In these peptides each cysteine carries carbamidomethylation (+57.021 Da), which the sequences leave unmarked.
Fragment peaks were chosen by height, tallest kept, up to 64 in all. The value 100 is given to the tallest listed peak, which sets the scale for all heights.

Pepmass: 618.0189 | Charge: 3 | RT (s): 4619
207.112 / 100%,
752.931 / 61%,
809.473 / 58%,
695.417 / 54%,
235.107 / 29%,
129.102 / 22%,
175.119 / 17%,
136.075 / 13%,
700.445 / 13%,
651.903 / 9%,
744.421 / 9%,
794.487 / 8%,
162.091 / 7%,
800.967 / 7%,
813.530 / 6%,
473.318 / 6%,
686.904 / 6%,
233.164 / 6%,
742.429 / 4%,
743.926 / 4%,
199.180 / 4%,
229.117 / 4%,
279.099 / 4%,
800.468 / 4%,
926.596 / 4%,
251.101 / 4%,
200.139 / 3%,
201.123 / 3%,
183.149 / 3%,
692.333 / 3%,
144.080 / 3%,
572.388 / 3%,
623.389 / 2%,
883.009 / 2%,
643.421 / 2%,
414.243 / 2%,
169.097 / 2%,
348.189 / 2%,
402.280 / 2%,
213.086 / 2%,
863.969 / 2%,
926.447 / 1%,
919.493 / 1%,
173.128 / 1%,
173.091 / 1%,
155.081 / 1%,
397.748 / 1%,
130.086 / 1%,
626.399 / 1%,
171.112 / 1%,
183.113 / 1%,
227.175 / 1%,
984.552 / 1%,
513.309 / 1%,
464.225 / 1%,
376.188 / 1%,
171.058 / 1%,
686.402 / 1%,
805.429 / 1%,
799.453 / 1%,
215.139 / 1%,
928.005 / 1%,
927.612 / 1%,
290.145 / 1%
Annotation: 175.119 [y1], 402.280 [y3], 473.318 [y4], 572.388 [y5], 643.421 [y6], 700.445 [y7], 813.530 [y8], 623.389 [y11 2+], 651.903 [y12 2+], 695.417 [y13 2+], 752.931 [y14 2+], 809.473 [y15 2+], 883.009 [y16 2+], 235.107 [b2], 348.189 [b3], 626.399 [y6-NH3], 686.904 [y13-NH3 2+], 743.926 [y14-H2O 2+], 744.421 [y14-NH3 2+], 800.468 [y15-H2O 2+], 800.967 [y15-NH3 2+], 207.112 [a2], 171.112 [internal-LG], 199.180 [internal-IL-CO], 200.139 [internal-AK], 201.123 [internal-LD-CO], 227.175 [internal-IL], 229.117 [internal-LD], 376.188 [internal-FLD], 464.225 [internal-SGYR], 136.075 [immonium Y]
Suggested sequence: SFLDSGYRILGAVAKVR - secure
PTMs: none; Formula: C84H138N24O23; Share of listed intensity explained: 82%; Cleavages seen: 13 of 16; Precursor neutral mass: 1851.035 Da; Order not fixed by the main ion series: Y7-I9, K15-V16

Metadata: The sample derives from Homo sapiens. Proteins were proteolysed with trypsin. Fragmentation type: HCD.